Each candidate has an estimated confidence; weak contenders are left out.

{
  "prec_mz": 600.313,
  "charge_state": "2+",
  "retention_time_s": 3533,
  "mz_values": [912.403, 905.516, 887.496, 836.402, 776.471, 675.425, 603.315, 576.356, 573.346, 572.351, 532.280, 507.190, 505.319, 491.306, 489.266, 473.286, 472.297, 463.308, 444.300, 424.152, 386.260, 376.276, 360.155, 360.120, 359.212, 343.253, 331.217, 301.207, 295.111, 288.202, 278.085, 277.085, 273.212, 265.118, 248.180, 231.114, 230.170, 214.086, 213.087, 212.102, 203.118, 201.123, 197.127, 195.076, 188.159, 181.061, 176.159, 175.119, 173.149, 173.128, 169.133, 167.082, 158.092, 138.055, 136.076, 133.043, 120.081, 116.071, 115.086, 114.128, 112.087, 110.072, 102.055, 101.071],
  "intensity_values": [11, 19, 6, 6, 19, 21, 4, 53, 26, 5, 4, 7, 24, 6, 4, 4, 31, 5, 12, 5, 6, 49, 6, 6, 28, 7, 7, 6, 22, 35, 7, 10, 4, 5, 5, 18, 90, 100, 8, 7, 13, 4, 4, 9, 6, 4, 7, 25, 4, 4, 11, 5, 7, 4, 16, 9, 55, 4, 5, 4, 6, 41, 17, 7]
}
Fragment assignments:
imm E	102.055
imm F	120.081
cleaved tag	230.170
b2-CH4SO	231.114
b2	295.111
b3-CH4SO	360.155
y1	376.276
b3	424.152
y2	505.319
b4-H2O	507.190
y3	576.356
y4	675.425
y5	776.471
y6-H2O	887.496
y6	905.516
Best match: FM[Oxidation]ETVAEK[TMT6plex] (confidence 99%)
PTMs: oxidation on M2 and a TMT 6/10/11-plex tag on K8
Explained intensity: 42%
Cleavages seen: 6 of 7
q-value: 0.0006
Taxon: Canis lupus
Observed mass: 1198.611 Da
Stretches of unproven order: F1-M2

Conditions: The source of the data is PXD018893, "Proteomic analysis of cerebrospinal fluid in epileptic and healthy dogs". Derived from Canis lupus familiaris. Recorded for this sample: material: cerebrospinal fluid. Digest: trypsin. The experiment used Q Exactive Plus as its mass spectrometer.